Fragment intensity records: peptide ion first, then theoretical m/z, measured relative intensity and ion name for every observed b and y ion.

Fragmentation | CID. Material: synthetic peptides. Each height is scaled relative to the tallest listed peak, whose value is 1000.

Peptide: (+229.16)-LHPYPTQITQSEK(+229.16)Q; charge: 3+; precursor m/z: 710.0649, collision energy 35
1. 343.254 (55) b(1)
2. 370.718 (68) b(4)²⁺
3. 424.737 (14) y(5)²⁺
4. 469.768 (41) b(6)²⁺
5. 475.261 (55) y(6)²⁺
6. 480.313 (356) b(2)
7. 504.334 (288) y(2)
8. 531.803 (27) y(7)²⁺
9. 533.798 (301) b(7)²⁺
10. 577.366 (14) b(3)
11. 590.340 (466) b(8)²⁺
12. 595.833 (27) y(8)²⁺
13. 633.377 (315) y(3)
14. 640.864 (192) b(9)²⁺
15. 694.883 (520) y(10)²⁺
16. 720.409 (493) y(4)
17. 740.429 (1000) b(4)
18. 748.409 (260) b(11)²⁺
19. 812.930 (370) b(12)²⁺
20. 824.941 (206) y(12)²⁺
21. 848.468 (288) y(5)
22. 938.530 (41) b(6)
23. 949.515 (520) y(6)
24. 991.559 (82) b(13)²⁺
25. 1062.599 (110) y(7)
26. 1066.588 (68) b(7)
27. 1179.672 (82) b(8)
28. 1190.658 (27) y(8)
29. 1280.720 (27) b(9)
30. 1388.758 (41) y(10)

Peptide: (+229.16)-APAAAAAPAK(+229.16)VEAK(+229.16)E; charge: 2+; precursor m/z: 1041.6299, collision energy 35
1. 301.207 (40) b(1)
2. 398.260 (10) b(2)
3. 469.297 (70) b(3)
4. 505.318 (40) y(2)
5. 540.334 (150) b(4)
6. 576.355 (110) y(3)
7. 611.371 (190) b(5)
8. 639.900 (30) b(10)²⁺
9. 665.411 (130) y(8)²⁺
10. 682.409 (310) b(6)
11. 689.435 (10) b(11)²⁺
12. 700.929 (80) y(9)²⁺
13. 705.398 (70) y(4)
14. 736.448 (50) y(10)²⁺
15. 753.446 (440) b(7)
16. 771.966 (40) y(11)²⁺
17. 789.474 (30) b(13)²⁺
18. 804.466 (90) y(5)
19. 807.485 (40) y(12)²⁺
20. 843.004 (30) y(13)²⁺
21. 891.530 (1000) y(14)²⁺
22. 921.536 (30) b(9)
23. 968.103 (400) b(14)²⁺
24. 1161.724 (50) y(6)
25. 1232.761 (30) y(7)
26. 1278.793 (60) b(10)
27. 1329.814 (720) y(8)
28. 1377.862 (40) b(11)
29. 1400.851 (220) y(9)
30. 1471.888 (160) y(10)
31. 1506.904 (90) b(12)
32. 1542.926 (110) y(11)
33. 1577.942 (30) b(13)
34. 1613.963 (40) y(12)
35. 1685.000 (10) y(13)
36. 1782.053 (210) y(14)

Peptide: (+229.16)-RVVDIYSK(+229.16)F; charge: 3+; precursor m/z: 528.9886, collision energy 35
1. 193.639 (30) b(1)²⁺
2. 243.174 (20) b(2)²⁺
3. 292.708 (20) b(3)²⁺
4. 350.221 (1000) b(4)²⁺
5. 386.271 (10) b(1)
6. 406.763 (70) b(5)²⁺
7. 488.295 (70) b(6)²⁺
8. 531.811 (10) b(7)²⁺
9. 584.408 (10) b(3)
10. 610.376 (160) y(3)
11. 699.435 (40) b(4)
12. 710.440 (20) b(8)²⁺
13. 773.440 (80) y(4)
14. 812.519 (30) b(5)
15. 886.524 (240) y(5)

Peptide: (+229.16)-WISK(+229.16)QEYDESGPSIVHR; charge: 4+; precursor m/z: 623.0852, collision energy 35
1. 312.178 (88) y(2)
2. 354.711 (235) y(6)²⁺
3. 383.222 (177) y(7)²⁺
4. 411.246 (323) y(3)
5. 426.738 (177) y(8)²⁺
6. 487.315 (206) b(4)²⁺
7. 491.259 (29) y(9)²⁺
8. 524.330 (206) y(4)
9. 529.334 (118) b(2)
10. 551.345 (235) b(5)²⁺
11. 611.362 (235) y(5)
12. 615.866 (265) b(6)²⁺
13. 654.336 (59) y(15)³⁺
14. 692.030 (29) y(16)³⁺
15. 694.826 (382) y(12)²⁺
16. 697.398 (529) b(7)²⁺
17. 708.415 (471) y(6)
18. 754.911 (1000) b(8)²⁺
19. 758.855 (88) y(13)²⁺
20. 765.437 (265) y(7)
21. 772.407 (588) b(16)³⁺
22. 819.432 (735) b(9)²⁺
23. 852.469 (147) y(8)
24. 862.948 (529) b(10)²⁺
25. 891.459 (882) b(11)²⁺
26. 983.502 (59) b(13)²⁺
27. 1040.044 (29) b(14)²⁺
28. 1089.578 (88) b(15)²⁺

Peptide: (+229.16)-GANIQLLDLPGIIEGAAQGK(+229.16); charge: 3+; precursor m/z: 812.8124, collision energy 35
1. 358.229 (10) b(2)
2. 376.276 (250) y(1)
3. 433.297 (970) y(2)
4. 445.251 (20) y(7)²⁺
5. 472.272 (30) b(3)
6. 501.793 (20) y(8)²⁺
7. 558.335 (20) y(9)²⁺
8. 561.356 (530) y(3)
9. 585.356 (100) b(4)
10. 586.845 (20) y(10)²⁺
11. 632.393 (430) y(4)
12. 635.372 (370) y(11)²⁺
13. 691.914 (30) y(12)²⁺
14. 703.430 (180) y(5)
15. 713.414 (110) b(5)
16. 749.427 (30) y(13)²⁺
17. 760.451 (450) y(6)
18. 826.498 (100) b(6)
19. 862.511 (10) y(15)²⁺
20. 889.494 (190) y(7)
21. 939.582 (310) b(7)
22. 1002.578 (280) y(8)
23. 1040.104 (30) y(18)²⁺
24. 1054.609 (200) b(8)
25. 1115.662 (20) y(9)
26. 1167.693 (1000) b(9)
27. 1172.684 (20) y(10)
28. 1269.736 (140) y(11)
29. 1321.768 (20) b(11)
30. 1434.852 (200) b(12)
31. 1547.936 (60) b(13)
32. 1676.978 (10) b(14)

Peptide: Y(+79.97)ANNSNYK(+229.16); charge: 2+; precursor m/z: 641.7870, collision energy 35
1. 315.074 (150) b(2)
2. 370.711 (10) y(4)²⁺
3. 376.276 (1000) y(1)
4. 429.117 (110) b(3)
5. 484.754 (530) y(6)²⁺
6. 520.272 (100) y(7)²⁺
7. 539.339 (760) y(2)
8. 543.160 (360) b(4)
9. 630.192 (450) b(5)
10. 653.382 (520) y(3)
11. 740.414 (570) y(4)
12. 744.235 (150) b(6)
13. 854.457 (340) y(5)
14. 907.298 (360) b(7)
15. 968.500 (80) y(6)
16. 1039.537 (40) y(7)

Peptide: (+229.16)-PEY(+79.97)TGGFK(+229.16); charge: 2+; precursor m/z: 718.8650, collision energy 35
1. 327.223 (10) b(1)
2. 376.276 (890) y(1)
3. 456.266 (960) b(2)
4. 523.344 (530) y(2)
5. 580.366 (430) y(3)
6. 637.387 (760) y(4)
7. 699.295 (460) b(3)
8. 738.435 (580) y(5)
9. 800.343 (260) b(4)
10. 857.364 (330) b(5)
11. 914.386 (370) b(6)
12. 981.464 (1000) y(6)
13. 1061.454 (780) b(7)
14. 1110.507 (150) y(7)

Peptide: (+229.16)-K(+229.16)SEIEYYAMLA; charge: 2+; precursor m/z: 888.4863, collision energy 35
1. 523.318 (60) b(5)²⁺
2. 604.850 (100) b(6)²⁺
3. 686.382 (250) b(7)²⁺
4. 721.900 (1000) b(8)²⁺
5. 787.420 (980) b(9)²⁺
6. 803.503 (10) b(3)
7. 843.962 (610) b(10)²⁺
8. 860.386 (30) y(7)
9. 916.587 (10) b(4)
10. 1045.629 (30) b(5)
11. 1208.693 (20) b(6)
12. 1371.756 (10) b(7)
13. 1442.793 (20) b(8)

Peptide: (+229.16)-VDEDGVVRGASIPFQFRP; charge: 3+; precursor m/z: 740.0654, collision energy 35
1. 329.239 (20) b(1)
2. 396.214 (10) y(6)²⁺
3. 444.266 (110) b(2)
4. 547.299 (10) y(4)
5. 550.301 (70) b(8)²⁺
6. 573.308 (40) b(3)
7. 578.812 (10) b(9)²⁺
8. 614.330 (10) b(10)²⁺
9. 638.352 (10) y(11)²⁺
10. 657.846 (50) b(11)²⁺
11. 687.886 (30) y(12)²⁺
12. 688.335 (420) b(4)
13. 694.367 (30) y(5)
14. 714.388 (140) b(12)²⁺
15. 745.357 (30) b(5)
16. 762.915 (20) b(13)²⁺
17. 765.931 (1000) y(14)²⁺
18. 791.420 (130) y(6)
19. 823.444 (90) y(15)²⁺
20. 836.449 (80) b(14)²⁺
21. 844.425 (80) b(6)
22. 887.965 (220) y(16)²⁺
23. 900.478 (110) b(15)²⁺
24. 904.504 (20) y(7)
25. 943.493 (30) b(7)
26. 945.479 (80) y(17)²⁺
27. 974.012 (30) b(16)²⁺
28. 991.536 (30) y(8)
29. 1062.573 (20) y(9)
30. 1119.595 (90) y(10)

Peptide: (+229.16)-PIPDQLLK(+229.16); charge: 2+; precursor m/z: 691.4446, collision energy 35
1. 327.223 (20) b(1)
2. 376.276 (180) y(1)
3. 440.307 (540) b(2)
4. 489.360 (120) y(2)
5. 602.444 (60) y(3)
6. 652.387 (580) b(4)
7. 730.502 (530) y(4)
8. 780.445 (60) b(5)
9. 845.529 (30) y(5)
10. 893.529 (80) b(6)
11. 942.582 (1000) y(6)
12. 1006.613 (110) b(7)
13. 1055.666 (40) y(7)

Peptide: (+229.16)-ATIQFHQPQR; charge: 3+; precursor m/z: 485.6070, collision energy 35
1. 175.119 (93) y(1)
2. 400.230 (1000) y(3)
3. 402.255 (148) b(2)
4. 406.712 (93) y(6)²⁺
5. 470.741 (56) y(7)²⁺
6. 515.339 (296) b(3)
7. 576.822 (19) b(8)²⁺
8. 640.851 (130) b(9)²⁺
9. 643.398 (481) b(4)
10. 665.348 (315) y(5)
11. 790.466 (463) b(5)
12. 812.416 (130) y(6)
13. 927.525 (37) b(6)

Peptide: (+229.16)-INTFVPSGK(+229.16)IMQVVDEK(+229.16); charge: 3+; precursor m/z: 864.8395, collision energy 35
1. 343.254 (87) b(1)
2. 376.276 (217) y(1)
3. 457.297 (87) b(2)
4. 473.774 (43) y(6)²⁺
5. 505.318 (478) y(2)
6. 558.345 (87) b(3)
7. 620.345 (174) y(3)
8. 701.927 (174) b(9)²⁺
9. 705.413 (304) b(4)
10. 719.414 (217) y(4)
11. 758.469 (217) b(10)²⁺
12. 774.465 (87) y(9)²⁺
13. 802.976 (87) y(10)²⁺
14. 804.482 (696) b(5)
15. 818.482 (261) y(5)
16. 823.989 (217) b(11)²⁺
17. 846.492 (478) y(11)²⁺
18. 888.018 (217) b(12)²⁺
19. 895.018 (870) y(12)²⁺
20. 937.552 (217) b(13)²⁺
21. 944.553 (261) y(13)²⁺
22. 946.541 (130) y(6)
23. 987.087 (174) b(14)²⁺
24. 988.567 (43) b(7)
25. 1018.087 (174) y(14)²⁺
26. 1044.600 (1000) b(15)²⁺
27. 1045.588 (261) b(8)
28. 1068.611 (174) y(15)²⁺
29. 1077.581 (217) y(7)
30. 1109.121 (217) b(16)²⁺
31. 1125.632 (348) y(16)²⁺
32. 1190.665 (87) y(8)
33. 1789.029 (43) y(12)

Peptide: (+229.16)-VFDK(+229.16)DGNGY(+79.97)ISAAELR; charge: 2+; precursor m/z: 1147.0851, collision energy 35
1. 417.246 (20) y(3)
2. 476.307 (20) b(2)
3. 488.283 (20) y(4)
4. 530.247 (20) y(9)²⁺
5. 559.320 (40) y(5)
6. 587.269 (20) y(10)²⁺
7. 591.334 (270) b(3)
8. 615.779 (30) y(11)²⁺
9. 646.352 (60) y(6)
10. 673.293 (30) y(12)²⁺
11. 759.436 (30) y(7)
12. 767.871 (50) b(9)²⁺
13. 851.922 (140) y(13)²⁺
14. 867.929 (20) b(11)²⁺
15. 903.447 (20) b(12)²⁺
16. 909.435 (60) y(14)²⁺
17. 948.592 (50) b(4)
18. 982.969 (30) y(15)²⁺
19. 1002.466 (30) y(8)
20. 1003.487 (30) b(14)²⁺
21. 1059.487 (150) y(9)
22. 1063.619 (1000) b(5)
23. 1120.640 (70) b(6)
24. 1173.530 (30) y(10)
25. 1230.551 (850) y(11)
26. 1234.683 (40) b(7)
27. 1291.705 (10) b(8)
28. 1345.578 (50) y(12)
29. 1534.734 (20) b(9)
30. 1647.818 (40) b(10)
31. 1702.836 (200) y(13)
32. 1805.888 (20) b(12)
33. 1817.863 (20) y(14)
34. 1876.925 (30) b(13)
35. 1964.932 (30) y(15)

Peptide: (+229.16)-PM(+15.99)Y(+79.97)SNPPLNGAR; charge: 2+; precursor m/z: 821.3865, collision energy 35
1. 246.156 (10) y(2)
2. 303.178 (60) y(3)
3. 417.220 (130) y(4)
4. 463.246 (20) y(9)²⁺
5. 474.258 (30) b(2)
6. 530.305 (20) y(5)
7. 584.761 (10) y(10)²⁺
8. 627.357 (120) y(6)
9. 658.279 (20) y(11)²⁺
10. 717.288 (70) b(3)
11. 724.410 (1000) y(7)
12. 804.320 (440) b(4)
13. 838.453 (120) y(8)
14. 918.363 (700) b(5)
15. 925.485 (80) y(9)
16. 1015.416 (60) b(6)
17. 1112.469 (20) b(7)
18. 1168.515 (50) y(10)
19. 1225.553 (120) b(8)
20. 1315.550 (10) y(11)
21. 1339.595 (70) b(9)
22. 1396.617 (20) b(10)
23. 1467.654 (110) b(11)